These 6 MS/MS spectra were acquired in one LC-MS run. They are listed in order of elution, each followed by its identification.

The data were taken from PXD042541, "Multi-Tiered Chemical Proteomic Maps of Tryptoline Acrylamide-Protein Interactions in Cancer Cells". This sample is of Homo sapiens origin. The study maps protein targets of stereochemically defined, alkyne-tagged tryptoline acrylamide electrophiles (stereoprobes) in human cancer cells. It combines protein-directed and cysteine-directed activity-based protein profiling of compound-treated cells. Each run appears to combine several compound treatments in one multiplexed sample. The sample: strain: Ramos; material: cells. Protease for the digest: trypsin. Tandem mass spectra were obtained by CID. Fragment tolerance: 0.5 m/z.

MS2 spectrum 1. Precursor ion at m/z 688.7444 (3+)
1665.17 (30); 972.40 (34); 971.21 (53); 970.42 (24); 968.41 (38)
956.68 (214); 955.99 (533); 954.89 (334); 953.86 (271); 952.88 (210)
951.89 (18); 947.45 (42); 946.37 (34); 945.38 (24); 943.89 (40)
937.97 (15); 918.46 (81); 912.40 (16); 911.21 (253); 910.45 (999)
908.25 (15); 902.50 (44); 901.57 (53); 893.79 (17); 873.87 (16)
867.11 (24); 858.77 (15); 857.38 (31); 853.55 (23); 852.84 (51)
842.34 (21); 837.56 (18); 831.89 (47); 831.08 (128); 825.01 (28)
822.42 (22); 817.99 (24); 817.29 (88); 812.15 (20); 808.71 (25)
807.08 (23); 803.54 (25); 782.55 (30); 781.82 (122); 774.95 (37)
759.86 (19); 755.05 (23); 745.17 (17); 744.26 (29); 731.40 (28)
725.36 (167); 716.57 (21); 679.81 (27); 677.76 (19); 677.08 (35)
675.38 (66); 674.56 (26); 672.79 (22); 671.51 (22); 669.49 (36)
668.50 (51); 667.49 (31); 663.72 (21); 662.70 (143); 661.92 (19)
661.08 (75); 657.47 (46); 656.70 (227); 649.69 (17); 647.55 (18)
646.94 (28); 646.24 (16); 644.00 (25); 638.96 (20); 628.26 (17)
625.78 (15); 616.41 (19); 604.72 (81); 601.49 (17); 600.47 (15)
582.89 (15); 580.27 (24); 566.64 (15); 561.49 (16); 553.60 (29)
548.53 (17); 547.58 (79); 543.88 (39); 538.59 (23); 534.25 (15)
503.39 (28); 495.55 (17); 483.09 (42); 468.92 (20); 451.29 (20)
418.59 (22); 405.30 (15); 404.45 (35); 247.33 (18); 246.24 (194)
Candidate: (tmtpro)-VK(tmtpro)QENIQLAADAR (prob. 99%)
Fragment matches:
mz,ion
246.24,y_2
503.39,y_5
744.26,y_7
857.38,y_8
831.08,y_12^2+
404.45,b_1
547.58,b_4^2+
604.72,b_5^2+
661.08,b_6^2+
725.36,b_7^2+
781.82,b_8^2+
817.29,b_9^2+
910.45,b_11^2+
745.17,y_7 M+1

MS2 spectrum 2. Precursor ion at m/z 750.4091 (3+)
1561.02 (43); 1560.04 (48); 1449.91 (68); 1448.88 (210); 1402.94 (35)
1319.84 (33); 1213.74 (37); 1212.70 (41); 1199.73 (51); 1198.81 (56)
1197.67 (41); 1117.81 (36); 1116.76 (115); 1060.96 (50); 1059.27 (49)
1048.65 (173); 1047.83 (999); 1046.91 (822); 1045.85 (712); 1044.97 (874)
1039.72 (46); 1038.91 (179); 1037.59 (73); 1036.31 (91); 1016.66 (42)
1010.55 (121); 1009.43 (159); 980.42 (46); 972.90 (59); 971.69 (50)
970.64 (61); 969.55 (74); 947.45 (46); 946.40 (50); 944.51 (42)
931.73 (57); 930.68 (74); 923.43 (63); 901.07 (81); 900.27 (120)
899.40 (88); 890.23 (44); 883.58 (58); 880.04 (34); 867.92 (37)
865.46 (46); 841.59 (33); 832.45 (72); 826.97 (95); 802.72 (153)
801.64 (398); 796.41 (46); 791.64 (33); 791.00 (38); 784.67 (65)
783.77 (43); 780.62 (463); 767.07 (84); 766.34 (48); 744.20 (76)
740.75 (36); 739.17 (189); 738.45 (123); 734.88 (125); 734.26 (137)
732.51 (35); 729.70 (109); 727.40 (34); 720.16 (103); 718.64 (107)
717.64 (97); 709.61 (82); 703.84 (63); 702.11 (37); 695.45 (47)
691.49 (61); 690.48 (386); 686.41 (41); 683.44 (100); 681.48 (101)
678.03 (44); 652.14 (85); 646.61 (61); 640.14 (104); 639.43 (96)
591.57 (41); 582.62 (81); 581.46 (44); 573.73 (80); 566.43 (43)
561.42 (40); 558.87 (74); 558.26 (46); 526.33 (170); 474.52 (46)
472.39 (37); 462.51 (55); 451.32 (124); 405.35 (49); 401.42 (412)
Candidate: (tmtpro)-GAQEPC(cam)SVWEPPK(tmtpro)R (prob. 99%)
Fragment matches:
mz,ion
801.64,y_4
401.42,y_4^2+
930.68,y_5
1116.76,y_6
652.14,y_8^2+
1560.04,y_10
780.62,y_10^2+
561.42,b_3
690.48,b_4
1319.84,b_9
1448.88,b_10
900.27,y_12-H2O^2+
405.35,a_2
691.49,b_4 M+1
802.72,y_4 M+1
1117.81,y_6 M+1
1449.91,b_10 M+1
1561.02,y_10 M+1

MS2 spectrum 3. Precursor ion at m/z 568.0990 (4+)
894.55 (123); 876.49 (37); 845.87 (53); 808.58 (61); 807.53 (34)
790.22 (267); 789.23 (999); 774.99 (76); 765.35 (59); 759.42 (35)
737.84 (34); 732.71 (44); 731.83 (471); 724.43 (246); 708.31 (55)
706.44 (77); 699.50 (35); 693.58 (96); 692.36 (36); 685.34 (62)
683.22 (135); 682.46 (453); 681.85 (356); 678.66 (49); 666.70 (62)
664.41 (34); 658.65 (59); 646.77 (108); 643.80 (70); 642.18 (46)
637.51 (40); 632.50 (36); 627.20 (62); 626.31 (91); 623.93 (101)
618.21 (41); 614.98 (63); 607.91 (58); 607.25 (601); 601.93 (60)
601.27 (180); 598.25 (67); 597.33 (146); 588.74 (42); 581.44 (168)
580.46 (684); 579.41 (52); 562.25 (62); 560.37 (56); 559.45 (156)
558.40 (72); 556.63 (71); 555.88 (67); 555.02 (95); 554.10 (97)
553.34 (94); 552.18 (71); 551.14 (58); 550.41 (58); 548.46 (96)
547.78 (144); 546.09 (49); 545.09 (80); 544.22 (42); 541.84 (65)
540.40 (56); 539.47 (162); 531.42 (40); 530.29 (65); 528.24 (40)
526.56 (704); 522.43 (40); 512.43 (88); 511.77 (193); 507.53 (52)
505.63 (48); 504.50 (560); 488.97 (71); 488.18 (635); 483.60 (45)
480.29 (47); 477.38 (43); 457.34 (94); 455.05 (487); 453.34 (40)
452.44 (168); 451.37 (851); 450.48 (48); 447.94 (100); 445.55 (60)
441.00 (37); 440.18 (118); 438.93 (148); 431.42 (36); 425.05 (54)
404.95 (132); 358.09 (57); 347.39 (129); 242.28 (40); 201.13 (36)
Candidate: (tmtpro)-TALK(tmtpro)DPGAVDLEK(tmtpro) (prob. 99%)
Fragment matches:
mz,ion
451.37,y_1
580.46,y_2
693.58,y_3
347.39,y_3^2+
808.58,y_4
404.95,y_4^2+
477.38,b_2
511.77,b_4^2+
646.77,b_7^2+
681.85,b_8^2+
731.83,b_9^2+
789.23,b_10^2+
452.44,y_1 M+1
581.44,y_2 M+1

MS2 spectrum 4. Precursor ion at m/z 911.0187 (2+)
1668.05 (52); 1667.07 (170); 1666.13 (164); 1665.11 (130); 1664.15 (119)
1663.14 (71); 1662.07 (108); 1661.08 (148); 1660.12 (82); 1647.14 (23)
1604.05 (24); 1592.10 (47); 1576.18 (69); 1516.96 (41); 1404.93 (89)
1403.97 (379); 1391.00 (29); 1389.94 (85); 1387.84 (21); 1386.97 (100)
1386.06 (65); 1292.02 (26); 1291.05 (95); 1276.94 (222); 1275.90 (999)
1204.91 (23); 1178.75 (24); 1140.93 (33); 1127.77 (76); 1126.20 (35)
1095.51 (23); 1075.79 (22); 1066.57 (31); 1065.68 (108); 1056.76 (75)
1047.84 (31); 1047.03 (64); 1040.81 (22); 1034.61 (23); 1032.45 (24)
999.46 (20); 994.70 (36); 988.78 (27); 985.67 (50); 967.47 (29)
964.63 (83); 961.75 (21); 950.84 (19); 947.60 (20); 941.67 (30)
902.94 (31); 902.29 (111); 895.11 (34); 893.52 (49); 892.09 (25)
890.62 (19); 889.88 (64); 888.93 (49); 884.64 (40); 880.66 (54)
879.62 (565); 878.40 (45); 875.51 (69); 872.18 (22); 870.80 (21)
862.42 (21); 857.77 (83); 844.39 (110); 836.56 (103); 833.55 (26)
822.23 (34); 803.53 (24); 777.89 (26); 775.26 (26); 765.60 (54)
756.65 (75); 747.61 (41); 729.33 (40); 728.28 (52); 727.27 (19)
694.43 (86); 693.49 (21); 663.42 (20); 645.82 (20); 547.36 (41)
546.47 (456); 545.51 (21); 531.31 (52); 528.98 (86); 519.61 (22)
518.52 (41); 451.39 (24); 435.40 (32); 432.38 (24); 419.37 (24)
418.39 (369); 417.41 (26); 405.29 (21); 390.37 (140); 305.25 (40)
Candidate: (tmtpro)-LQPLTQAAYVGEAR (prob. 99%)
Fragment matches:
mz,ion
432.38,y_4
531.31,y_5
694.43,y_6
765.60,y_7
836.56,y_8
964.63,y_9
1065.68,y_10
1178.75,y_11
1275.90,y_12
1403.97,y_13
418.39,b_1
546.47,b_2
756.65,b_4
857.77,b_5
985.67,b_6
1056.76,b_7
1127.77,b_8
1291.05,b_9
1389.94,b_10
1647.14,b_13
947.60,y_9-NH3
390.37,a_1
518.52,a_2
902.29,parent-H2O^2+
419.37,b_1 M+1
547.36,b_2 M+1
1066.57,y_10 M+1
1276.94,y_12 M+1
1292.02,b_9 M+1
1391.00,b_10 M+1
1404.93,y_13 M+1

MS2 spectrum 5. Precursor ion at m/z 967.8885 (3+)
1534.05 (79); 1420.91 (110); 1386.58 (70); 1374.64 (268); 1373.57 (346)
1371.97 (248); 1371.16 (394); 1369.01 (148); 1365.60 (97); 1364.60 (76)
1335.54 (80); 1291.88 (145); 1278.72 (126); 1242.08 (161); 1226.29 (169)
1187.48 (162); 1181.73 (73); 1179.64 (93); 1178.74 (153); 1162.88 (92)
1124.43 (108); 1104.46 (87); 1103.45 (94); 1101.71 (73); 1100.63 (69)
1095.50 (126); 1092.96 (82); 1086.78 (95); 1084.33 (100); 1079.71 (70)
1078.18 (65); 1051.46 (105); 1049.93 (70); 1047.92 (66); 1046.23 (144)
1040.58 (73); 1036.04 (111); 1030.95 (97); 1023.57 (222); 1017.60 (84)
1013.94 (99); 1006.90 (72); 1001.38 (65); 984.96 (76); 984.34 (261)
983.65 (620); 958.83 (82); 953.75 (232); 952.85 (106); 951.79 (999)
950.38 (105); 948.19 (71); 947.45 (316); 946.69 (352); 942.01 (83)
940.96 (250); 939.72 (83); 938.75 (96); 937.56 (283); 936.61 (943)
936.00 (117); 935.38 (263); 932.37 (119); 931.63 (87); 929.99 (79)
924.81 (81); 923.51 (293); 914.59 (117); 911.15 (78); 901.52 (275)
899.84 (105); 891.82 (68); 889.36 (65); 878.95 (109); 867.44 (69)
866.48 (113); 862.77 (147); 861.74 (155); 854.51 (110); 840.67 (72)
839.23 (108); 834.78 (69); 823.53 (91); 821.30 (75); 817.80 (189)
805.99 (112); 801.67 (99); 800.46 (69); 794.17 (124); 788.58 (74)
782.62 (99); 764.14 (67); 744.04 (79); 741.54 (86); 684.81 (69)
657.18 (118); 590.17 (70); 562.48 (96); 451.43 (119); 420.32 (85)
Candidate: (tmtpro)-DFQQQQVLELK(tmtpro)PMEQK(tmtpro) (prob. 99%)
Fragment matches:
mz,ion
451.43,y_1
936.61,y_5
1369.01,y_6
805.99,y_8^2+
1040.58,y_12^2+
1242.08,y_15^2+
420.32,b_1
823.53,b_4
951.79,b_5
1079.71,b_6
1178.74,b_7
1291.88,b_8
1420.91,b_9
1534.05,b_10
983.65,b_11^2+
1226.29,b_15^2+
562.48,y_2-NH3
937.56,y_5 M+1
952.85,b_5 M+1
1179.64,b_7 M+1

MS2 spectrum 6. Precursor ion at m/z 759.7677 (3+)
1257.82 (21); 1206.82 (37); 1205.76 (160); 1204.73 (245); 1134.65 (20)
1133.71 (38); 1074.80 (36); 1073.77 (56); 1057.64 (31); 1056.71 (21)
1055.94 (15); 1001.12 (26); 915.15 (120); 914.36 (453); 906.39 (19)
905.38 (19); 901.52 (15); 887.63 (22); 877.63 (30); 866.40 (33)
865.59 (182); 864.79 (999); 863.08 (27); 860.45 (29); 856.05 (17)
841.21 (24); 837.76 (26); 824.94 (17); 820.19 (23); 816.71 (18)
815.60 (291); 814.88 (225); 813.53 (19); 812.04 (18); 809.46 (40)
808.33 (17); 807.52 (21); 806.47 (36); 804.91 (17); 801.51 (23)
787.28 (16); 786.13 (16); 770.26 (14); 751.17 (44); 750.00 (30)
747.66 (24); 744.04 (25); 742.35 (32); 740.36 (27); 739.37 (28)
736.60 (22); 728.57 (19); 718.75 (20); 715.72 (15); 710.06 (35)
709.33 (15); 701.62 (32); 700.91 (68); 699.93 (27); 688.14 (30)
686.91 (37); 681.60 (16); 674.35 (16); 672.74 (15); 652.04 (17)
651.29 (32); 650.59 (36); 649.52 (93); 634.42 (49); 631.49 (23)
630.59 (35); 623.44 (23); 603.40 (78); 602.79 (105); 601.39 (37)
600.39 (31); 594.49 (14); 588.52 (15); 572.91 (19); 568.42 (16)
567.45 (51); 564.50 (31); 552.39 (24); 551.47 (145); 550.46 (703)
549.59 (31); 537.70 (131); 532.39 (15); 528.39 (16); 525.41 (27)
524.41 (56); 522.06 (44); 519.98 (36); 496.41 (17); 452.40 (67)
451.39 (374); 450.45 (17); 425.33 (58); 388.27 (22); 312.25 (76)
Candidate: (tmtpro)-NNTPEC(cam)LAPVDLVVK(tmtpro) (prob. 99%)
Fragment matches:
mz,ion
451.39,y_1
550.46,y_2
649.52,y_3
877.63,y_5
1073.77,y_7
537.70,y_7^2+
1257.82,y_9
634.42,b_3
860.45,b_5
1133.71,b_7
1204.73,b_8
602.79,b_8^2+
814.88,b_12^2+
864.79,b_13^2+
914.36,b_14^2+
452.40,y_1 M+1
551.47,y_2 M+1
650.59,y_3 M+1
1074.80,y_7 M+1
1134.65,b_7 M+1
1205.76,b_8 M+1